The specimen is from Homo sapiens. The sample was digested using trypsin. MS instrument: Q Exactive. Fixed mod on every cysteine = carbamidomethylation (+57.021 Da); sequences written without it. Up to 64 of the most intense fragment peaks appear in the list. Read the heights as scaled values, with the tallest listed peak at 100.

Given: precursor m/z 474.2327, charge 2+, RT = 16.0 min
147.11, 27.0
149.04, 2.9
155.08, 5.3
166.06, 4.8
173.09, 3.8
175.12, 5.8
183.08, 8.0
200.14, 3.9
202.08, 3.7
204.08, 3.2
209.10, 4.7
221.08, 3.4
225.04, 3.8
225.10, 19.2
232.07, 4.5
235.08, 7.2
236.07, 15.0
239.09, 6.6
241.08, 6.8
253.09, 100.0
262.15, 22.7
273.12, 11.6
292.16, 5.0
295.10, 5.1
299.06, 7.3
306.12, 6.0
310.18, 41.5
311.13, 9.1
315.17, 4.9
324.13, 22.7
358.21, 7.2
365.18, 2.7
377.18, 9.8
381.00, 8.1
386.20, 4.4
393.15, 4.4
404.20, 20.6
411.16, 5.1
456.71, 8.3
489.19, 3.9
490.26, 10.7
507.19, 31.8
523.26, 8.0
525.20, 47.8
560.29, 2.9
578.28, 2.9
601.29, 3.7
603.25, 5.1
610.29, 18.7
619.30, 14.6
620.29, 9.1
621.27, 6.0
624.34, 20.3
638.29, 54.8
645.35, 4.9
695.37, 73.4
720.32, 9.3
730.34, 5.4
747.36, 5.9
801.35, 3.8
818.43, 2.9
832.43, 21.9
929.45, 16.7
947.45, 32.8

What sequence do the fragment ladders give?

For precursor m/z 474.2327 and charge 2+: neutral mass 946.451 Da.

Take water plus a proton (19.018) as the start and read the y series from the C-terminus:
y1 147.11: +128.09 = K
y2 310.18: +163.07 = Y
y? 624.34: +314.16 = a gap consistent with K + W
y? 695.37: +71.03 = A
y? 832.43: +137.06 = H
The whole peptide (MH+) lies 115.03 above the last y ion, matching D

b-ion ladder, read starting at the N-terminus, from a single proton (1.007):
b2 253.09: +252.08 = a gap consistent with D + H
b3 324.13: +71.04 = A
b4 411.16: +87.03 = S
b5 525.20: +114.04 = N
b6 638.29: +113.09 = L/I
b7 801.35: +163.06 = Y
Delta (MH+ - H2O - last b): 128.10 = K

We match the spectrum to DHASNIYK, calculated mass 946.451 Da. The ladders do not distinguish L from I.

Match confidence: 99%
Annotation:
147.11	y1+
202.08	internal-SN
209.10	internal-HA
225.10	a2+
235.08	b2-H2O+
253.09	b2+
273.12	internal-ASN
292.16	y2-H2O+
306.12	b3-H2O+
310.18	y2+
311.13	b6-NH3++
315.17	internal-SNI
324.13	b3+
386.20	internal-ASNI
393.15	b4-H2O+
411.16	b4+
507.19	b5-H2O+
525.20	b5+
610.29	a6+
624.34	y5+
638.29	b6+
695.37	y6+
801.35	b7+
832.43	y7+
947.45	precursor+